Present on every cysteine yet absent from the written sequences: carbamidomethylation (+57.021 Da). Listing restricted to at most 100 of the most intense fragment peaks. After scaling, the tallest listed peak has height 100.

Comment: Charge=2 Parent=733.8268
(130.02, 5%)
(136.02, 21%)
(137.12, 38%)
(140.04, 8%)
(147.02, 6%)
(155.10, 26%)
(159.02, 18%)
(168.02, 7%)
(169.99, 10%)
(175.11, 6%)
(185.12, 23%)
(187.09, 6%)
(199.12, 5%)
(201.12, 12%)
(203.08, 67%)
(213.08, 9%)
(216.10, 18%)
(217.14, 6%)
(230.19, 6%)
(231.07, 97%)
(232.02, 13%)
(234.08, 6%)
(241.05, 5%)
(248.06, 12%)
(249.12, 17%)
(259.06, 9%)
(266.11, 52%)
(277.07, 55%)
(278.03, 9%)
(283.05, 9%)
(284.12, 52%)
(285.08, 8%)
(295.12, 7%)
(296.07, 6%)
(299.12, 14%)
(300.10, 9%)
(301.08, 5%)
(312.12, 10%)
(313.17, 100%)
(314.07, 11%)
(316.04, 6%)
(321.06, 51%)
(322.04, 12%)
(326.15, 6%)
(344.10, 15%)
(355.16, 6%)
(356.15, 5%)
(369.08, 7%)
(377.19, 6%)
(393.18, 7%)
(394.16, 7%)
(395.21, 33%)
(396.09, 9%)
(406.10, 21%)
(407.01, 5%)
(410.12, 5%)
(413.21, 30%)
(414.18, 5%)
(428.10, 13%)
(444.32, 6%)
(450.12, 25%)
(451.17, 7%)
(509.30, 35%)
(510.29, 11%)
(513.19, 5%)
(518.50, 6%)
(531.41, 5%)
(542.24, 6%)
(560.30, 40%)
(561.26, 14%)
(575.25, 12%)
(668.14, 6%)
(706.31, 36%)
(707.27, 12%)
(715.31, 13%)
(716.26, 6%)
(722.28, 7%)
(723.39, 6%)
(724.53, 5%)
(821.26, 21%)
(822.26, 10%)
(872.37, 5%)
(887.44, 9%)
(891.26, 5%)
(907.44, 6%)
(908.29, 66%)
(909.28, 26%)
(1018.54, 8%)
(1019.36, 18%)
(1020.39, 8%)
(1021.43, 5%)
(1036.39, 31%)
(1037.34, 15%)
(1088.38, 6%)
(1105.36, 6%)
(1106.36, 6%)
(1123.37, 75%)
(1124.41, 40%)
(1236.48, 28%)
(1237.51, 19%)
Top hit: TELSQSDMFDQR(+10)
Probability: 0.99
Modifications: a heavy SILAC label on R12 | Matched intensity: 47% | Cleavages seen: 10 of 11 | Neutral mass: 1465.639 Da | Stretches of unproven order: T1-E2
Matched peaks: y1-17 (168.02), y1 (185.12), a2 (203.08), b2-18 (213.08), b2 (231.07), y2-18 (295.12), y2 (313.17), b3-18 (326.15), b3 (344.10), y3-18 (410.12), b4-18 (413.21), y3 (428.10), b5-17 (542.24), y4 (575.25), y5 (706.31), y5 isotope (707.27), y6 (821.26), y6 isotope (822.26), y7-17 (891.26), y7 (908.29), y7 isotope (909.28), y8-17 (1019.36), y8-17 isotope (1020.39), y8 (1036.39), y8 isotope (1037.34), y9-18 (1105.36), y9 (1123.37), y9 isotope (1124.41), y10 (1236.48), y10 isotope (1237.51)

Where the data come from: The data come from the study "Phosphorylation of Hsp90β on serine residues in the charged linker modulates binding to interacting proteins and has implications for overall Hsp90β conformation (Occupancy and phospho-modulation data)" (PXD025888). This sample is of Homo sapiens origin. Run on Orbitrap Fusion. Fragment masses are of low resolution, good to about 0.5 m/z.